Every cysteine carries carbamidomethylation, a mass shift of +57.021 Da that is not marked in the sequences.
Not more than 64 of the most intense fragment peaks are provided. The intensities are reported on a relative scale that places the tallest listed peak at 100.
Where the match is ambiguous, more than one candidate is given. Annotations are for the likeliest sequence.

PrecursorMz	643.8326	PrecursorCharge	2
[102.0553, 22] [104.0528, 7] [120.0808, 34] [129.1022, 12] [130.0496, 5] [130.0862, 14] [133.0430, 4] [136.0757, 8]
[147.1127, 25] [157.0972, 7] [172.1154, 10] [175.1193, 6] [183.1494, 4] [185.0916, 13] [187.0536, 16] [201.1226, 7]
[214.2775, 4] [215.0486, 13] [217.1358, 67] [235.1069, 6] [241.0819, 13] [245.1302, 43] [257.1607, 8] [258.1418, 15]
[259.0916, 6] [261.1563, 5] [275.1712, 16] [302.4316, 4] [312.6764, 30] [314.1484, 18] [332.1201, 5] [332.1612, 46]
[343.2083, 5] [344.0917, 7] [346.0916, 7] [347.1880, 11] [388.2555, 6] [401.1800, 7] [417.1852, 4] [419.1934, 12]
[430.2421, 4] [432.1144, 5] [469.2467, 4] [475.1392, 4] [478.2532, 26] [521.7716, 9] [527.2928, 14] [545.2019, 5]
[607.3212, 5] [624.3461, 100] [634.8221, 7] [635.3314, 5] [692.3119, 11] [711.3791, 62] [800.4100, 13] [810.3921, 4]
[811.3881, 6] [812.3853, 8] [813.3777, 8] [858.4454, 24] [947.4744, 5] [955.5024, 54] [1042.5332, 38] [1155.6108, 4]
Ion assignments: 175.1193 [y1 +R], 343.2083 [y3 +PA], 430.2421 [y4 +S], 527.2928 [y5 +P], 624.3461 [y6 +P], 312.6764 [y6^2], 711.3791 [y7 +S], 858.4454 [y8 +F], 955.5024 [y9 +P], 478.2532 [y9^2], 1042.5332 [y10 +S], 521.7716 [y10^2], 1155.6108 [y11 +L], 245.1302 [b2 +ML], 332.1612 [b3 +S], 607.3212 [y6-NH3], 347.1880 [y7-H2O^2], 469.2467 [y9-H2O^2], 314.1484 [b3-H2O], 217.1358 [a2], 634.8221 [precursor-H2O^2], 157.0972 [int. SP-CO], 185.0916 [int. SP], 201.1226 [int. LS], 235.1069 [int. FS], 419.1934 [int. SPFS], 104.0528 [immonium M], 120.0808 [immonium F]
Putative peptide: MLSPFSPPSPAR (99%)
PTMs: none
Chemical formula: C58H91N15O16S
Calculated mass: 1285.6489 Da
Mass error: +1.4 ppm
Cleavages seen: 10 of 11
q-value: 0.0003
Species: Homo sapiens
Measured neutral mass: 1285.651 Da

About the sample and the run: Sample from Homo sapiens. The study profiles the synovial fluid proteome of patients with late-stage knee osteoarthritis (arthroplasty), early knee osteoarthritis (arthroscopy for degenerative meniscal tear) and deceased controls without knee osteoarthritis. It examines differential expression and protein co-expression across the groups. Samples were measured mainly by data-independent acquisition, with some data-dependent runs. Conditions of this sample: material: synovial fluid; clinical group: knee osteoarthritis. The protein sample was treated with trypsin for digestion. Tandem mass spectra were obtained on Q Exactive HF-X by means of HCD fragmentation.